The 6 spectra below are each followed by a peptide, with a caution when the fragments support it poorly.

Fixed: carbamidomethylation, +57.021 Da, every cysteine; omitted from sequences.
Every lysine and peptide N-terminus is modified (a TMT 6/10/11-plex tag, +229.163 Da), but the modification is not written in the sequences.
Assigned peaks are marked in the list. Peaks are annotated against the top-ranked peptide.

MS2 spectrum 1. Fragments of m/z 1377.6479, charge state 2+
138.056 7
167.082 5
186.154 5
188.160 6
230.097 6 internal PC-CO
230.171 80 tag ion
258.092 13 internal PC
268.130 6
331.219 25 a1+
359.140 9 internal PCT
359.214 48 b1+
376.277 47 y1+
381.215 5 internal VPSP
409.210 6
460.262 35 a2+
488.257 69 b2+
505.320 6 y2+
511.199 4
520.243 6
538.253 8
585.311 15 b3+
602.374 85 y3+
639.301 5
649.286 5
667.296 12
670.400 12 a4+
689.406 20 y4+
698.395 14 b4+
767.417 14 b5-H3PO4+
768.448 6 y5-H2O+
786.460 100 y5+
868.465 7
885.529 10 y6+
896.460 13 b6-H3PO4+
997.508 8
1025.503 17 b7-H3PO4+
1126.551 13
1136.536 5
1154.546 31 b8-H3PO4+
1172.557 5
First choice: EEPLS[+79.9663]EEEPCTSTAVPSPEK, probability 0.55 / EEPLSEEEPCTS[+79.9663]TAVPSPEK, probability 0.20 / EEPLSEEEPCTST[+79.9663]AVPSPEK, probability 0.15 / EEPLSEEEPCT[+79.9663]STAVPSPEK, probability 0.10
Localization is not certain.
Source protein: Nucleolar protein 58 (Nop58, Q6DFW4)
Position in protein: 505-524
Neutral mass: 2753.281 Da

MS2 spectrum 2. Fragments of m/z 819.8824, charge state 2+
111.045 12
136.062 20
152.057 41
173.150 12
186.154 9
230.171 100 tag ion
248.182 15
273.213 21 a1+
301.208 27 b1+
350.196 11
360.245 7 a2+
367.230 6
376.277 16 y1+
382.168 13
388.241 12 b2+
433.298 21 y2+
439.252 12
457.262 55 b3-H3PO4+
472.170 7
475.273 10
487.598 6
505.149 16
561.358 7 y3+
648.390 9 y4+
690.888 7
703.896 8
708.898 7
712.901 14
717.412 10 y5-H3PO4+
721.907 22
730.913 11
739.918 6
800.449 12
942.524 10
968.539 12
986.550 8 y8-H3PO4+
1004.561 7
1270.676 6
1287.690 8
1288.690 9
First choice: ASS[+79.9663]PATS[+79.9663]SQGK, probability 0.75 / ASSPAT[+79.9663]S[+79.9663]SQGK, probability 0.10 / ASS[+79.9663]PAT[+79.9663]SSQGK, probability 0.10
Localization is not certain.
Source protein: Ribosome-binding protein 1 (Rrbp1, Q99PL5)
Position in protein: 189-199
Neutral mass: 1637.750 Da

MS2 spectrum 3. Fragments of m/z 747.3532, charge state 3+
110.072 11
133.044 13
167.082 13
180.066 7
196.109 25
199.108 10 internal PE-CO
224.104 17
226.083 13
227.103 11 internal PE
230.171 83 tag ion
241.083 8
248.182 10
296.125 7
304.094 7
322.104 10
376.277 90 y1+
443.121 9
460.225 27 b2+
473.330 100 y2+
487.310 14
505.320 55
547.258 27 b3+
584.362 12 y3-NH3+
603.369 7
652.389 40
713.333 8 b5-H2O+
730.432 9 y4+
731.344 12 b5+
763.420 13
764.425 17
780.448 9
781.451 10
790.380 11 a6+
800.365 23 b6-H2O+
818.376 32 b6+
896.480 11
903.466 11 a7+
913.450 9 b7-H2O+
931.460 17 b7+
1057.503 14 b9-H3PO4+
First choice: DDSPSSLGS[+79.9663]PEEEQPK, probability 0.99
Modifications: phosphorylation on S9
Calculated monoisotopic mass: 2239.0299 Da
Source protein: Rho GTPase-activating protein 31 (Arhgap31, A6X8Z5)
Position in protein: 1234-1249
Neutral mass: 2239.038 Da
Residues the ladder does not order: D1-D2, P4-S5, G8-E12, E13-Q14

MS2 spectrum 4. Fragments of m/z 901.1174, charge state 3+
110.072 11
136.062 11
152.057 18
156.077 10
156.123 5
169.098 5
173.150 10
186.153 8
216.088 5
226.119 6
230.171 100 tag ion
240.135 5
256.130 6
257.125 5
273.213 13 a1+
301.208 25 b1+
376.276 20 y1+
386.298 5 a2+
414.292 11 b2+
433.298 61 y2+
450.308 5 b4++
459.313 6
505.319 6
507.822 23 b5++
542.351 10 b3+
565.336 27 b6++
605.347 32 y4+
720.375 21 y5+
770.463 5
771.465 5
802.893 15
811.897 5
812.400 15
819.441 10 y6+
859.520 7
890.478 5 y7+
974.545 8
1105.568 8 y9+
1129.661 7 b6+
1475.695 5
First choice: AIQKDDGQS[+79.9663]DSQAVDGDGK, probability 0.80 / AIQKDDGQSDS[+79.9663]QAVDGDGK, probability 0.20
Localization is not certain.
Source protein: Chromogranin-A (Chga, P26339)
Position in protein: 272-290
Neutral mass: 2700.330 Da

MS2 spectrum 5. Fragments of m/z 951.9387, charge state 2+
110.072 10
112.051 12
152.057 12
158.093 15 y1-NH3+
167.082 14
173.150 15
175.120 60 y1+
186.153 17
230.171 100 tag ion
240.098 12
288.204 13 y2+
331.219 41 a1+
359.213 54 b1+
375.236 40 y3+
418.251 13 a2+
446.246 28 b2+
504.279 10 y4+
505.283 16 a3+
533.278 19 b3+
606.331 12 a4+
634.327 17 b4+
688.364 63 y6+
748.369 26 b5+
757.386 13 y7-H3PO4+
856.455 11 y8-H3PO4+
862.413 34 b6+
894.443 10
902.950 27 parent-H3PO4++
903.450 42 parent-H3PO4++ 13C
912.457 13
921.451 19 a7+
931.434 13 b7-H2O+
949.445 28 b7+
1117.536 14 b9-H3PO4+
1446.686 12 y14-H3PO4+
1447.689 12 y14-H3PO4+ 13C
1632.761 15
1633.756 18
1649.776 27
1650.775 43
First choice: ESSTNNSVS[+79.9663]PSESLR, probability 0.99
Modifications: phosphorylation on S9
Calculated monoisotopic mass: 1901.8571 Da
Source protein: Transducin-like enhancer protein 3 (Tle3, Q08122)
Position in protein: 195-209
Neutral mass: 1901.863 Da
Residues the ladder does not order: V8-S9, P10-S11

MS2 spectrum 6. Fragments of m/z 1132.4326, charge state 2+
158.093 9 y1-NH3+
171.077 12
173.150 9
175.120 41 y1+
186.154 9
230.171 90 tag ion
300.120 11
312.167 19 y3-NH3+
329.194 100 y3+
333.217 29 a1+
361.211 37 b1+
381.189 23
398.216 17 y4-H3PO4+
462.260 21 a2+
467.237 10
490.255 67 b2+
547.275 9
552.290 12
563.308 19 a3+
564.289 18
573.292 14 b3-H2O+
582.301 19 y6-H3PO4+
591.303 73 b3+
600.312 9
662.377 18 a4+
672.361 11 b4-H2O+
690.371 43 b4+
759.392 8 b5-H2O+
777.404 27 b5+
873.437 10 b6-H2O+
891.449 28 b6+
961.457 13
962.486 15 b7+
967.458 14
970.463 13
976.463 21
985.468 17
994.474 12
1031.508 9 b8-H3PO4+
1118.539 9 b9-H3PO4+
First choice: METVSNAS[+79.9663]SSS[+79.9663]NPSS[+79.9663]PGR, probability 0.20 / METVSNAS[+79.9663]SS[+79.9663]SNPSS[+79.9663]PGR, probability 0.20 / METVSNASS[+79.9663]SS[+79.9663]NPSS[+79.9663]PGR, probability 0.15 / METVSNASS[+79.9663]S[+79.9663]SNPSS[+79.9663]PGR, probability 0.15
Localization is not certain.
Neutral mass: 2262.851 Da

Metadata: Sample from Mus musculus.